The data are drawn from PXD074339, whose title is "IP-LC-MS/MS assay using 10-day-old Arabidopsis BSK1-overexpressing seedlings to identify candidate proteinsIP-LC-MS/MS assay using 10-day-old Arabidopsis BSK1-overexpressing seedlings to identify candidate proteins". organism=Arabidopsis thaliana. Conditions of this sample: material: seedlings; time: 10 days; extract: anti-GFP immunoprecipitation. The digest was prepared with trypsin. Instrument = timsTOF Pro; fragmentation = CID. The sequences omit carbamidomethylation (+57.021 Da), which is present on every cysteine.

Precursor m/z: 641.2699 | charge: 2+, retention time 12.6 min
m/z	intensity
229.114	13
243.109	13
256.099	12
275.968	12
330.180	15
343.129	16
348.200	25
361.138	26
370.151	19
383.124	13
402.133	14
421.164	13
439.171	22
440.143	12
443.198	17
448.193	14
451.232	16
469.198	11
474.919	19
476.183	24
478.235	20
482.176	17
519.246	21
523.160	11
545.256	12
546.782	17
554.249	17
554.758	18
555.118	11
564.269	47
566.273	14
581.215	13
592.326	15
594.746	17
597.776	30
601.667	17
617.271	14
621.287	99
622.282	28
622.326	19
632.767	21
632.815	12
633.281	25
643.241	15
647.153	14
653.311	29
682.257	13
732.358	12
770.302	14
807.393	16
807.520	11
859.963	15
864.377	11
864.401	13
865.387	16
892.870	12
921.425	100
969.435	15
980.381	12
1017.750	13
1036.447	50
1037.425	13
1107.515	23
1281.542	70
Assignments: y4-H2O 330.180, b4-H2O 343.129, b4 361.138, y12++ 554.249, y6 564.269, y7 621.287, prec-NH3++ 632.767, b7-H2O 643.241, y9 864.377, y10 921.425, y11 1036.447, prec 1281.542
Best candidate: SSADGGWGSESGGK, 90%
Elemental formula: C51H76N16O23 | Calculated monoisotopic mass: 1280.5269 Da | Precursor mass error: -1.3 ppm